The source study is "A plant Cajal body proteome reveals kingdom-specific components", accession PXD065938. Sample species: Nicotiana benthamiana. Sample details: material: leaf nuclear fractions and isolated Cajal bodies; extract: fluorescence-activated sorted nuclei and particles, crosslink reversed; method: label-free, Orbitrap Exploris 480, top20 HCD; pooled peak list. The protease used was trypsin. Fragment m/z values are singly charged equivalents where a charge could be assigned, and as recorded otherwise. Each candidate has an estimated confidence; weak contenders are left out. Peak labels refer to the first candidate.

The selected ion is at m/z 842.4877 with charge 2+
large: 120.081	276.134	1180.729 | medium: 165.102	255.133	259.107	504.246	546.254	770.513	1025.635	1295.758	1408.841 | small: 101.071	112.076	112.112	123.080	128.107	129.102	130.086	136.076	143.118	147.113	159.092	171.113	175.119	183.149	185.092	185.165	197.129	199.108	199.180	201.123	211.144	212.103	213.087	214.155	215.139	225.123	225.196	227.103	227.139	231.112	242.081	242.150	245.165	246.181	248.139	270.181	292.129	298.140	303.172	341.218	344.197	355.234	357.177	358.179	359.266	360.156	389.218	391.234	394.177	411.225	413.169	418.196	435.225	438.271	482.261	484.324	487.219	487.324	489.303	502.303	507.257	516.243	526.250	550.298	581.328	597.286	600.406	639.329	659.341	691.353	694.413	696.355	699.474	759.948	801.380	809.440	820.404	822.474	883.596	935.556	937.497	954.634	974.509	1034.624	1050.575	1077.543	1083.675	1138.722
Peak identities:
- 147.113: y1 +K
- 246.181: y2 +V
- 359.266: y3 +L
- 487.324: y4 +Q
- 600.406: y5 +L
- 699.474: y6 +V
- 770.513: y7 +A
- 883.596: y8 +L
- 954.634: y9 +A
- 1083.675: y10 +E
- 1180.729: y11 +P
- 1295.758: y12 +D
- 1408.841: y13 +I
- 276.134: b2 +FQ
- 389.218: b3 +I
- 504.246: b4 +D
- 801.380: b7 +PEA
- 129.102: y1-H2O
- 130.086: y1-NH3
- 759.948: y14-H2O 2+
- 259.107: b2-NH3
- 487.219: b4-NH3
- 248.139: a2
- 143.118: internal AV-CO
- 171.113: internal AV
- 185.092: internal DP-CO
- 199.108: internal PE-CO
- 213.087: internal DP
- 214.155: internal QI-CO
- 227.103: internal PE
- 242.150: internal QI
- 298.140: internal PEA
- 341.218: internal VLQ
- 355.234: internal LQL
- 357.177: internal QID
- 411.225: internal PEAL
- 413.169: internal DPEA
- 482.261: internal PEALA
- 581.328: internal PEALAV
- 101.071: immonium Q
- 120.081: immonium F
Assignment: FQIDPEALAVLQLVK (99%)
Mods: none
Chemical formula: C79H130N18O22
Precursor error: +0.1 ppm
Explained intensity: 68%
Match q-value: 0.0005
Order not shown by the fragments: F1-Q2